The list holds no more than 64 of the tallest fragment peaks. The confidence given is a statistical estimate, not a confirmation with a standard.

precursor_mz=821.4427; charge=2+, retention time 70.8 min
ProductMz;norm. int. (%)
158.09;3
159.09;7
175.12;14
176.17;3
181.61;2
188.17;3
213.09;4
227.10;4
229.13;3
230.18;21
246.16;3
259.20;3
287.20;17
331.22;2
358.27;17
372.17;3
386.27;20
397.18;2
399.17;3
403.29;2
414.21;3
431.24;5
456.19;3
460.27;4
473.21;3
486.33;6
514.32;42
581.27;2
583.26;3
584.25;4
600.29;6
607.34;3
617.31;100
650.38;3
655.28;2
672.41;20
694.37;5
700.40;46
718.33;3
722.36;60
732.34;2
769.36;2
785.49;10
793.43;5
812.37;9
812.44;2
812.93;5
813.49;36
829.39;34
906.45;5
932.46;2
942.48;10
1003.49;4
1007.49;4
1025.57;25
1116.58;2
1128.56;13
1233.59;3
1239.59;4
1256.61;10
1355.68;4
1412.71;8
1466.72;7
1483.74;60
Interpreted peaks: y1 (175.12), y2 (246.16), y4 (431.24), y5 (617.31), y6 (732.34), y7 (829.39), y8 (942.48), y9 (1128.56), y10 (1256.61), y11 (1355.68), b4 (700.40), b5 (813.49), b7 (1025.57), y1-NH3 (158.09), y2-NH3 (229.13), y4-NH3 (414.21), y5-NH3 (600.29), y7-NH3 (812.37), y10-NH3 (1239.59), prec-H2O^2+ (812.44), prec-NH3^2+ (812.93), internal-PD (213.09), internal-WGQ (372.17), internal-PDW (399.17), internal-PDWG (456.19), internal-PDWGQ (584.25), internal-PDWGQA (655.28), immonium W (159.09)
What it could be:
#1 [+229.1629]-GVQWIPDWGQAR | 99%
Formula: C73[13C]4H113N20[15N]O19
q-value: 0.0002
Protein match: Isoleucine--tRNA ligase (ileS, Q8XA49)
Protein positions: 440-451
Taxon: Escherichia coli
Residues the ladder does not order: G9-Q10

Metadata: Organism: Escherichia coli. The study tests how a high-abundance recombinant protein (BSA) interferes with quantification of E. coli host cell proteins in TMT-multiplexed carrier-proteome experiments. It compares MS2 and MS3 (SPS with real-time search) acquisition methods and introduces an interference detection channel to flag co-isolation and co-fragmentation. Sample details: strain: DH5-alpha; material: cell lysate digest; medium: LB broth. The protein sample was treated with trypsin for digestion. Instrument: Orbitrap Fusion (fragmentation by HCD).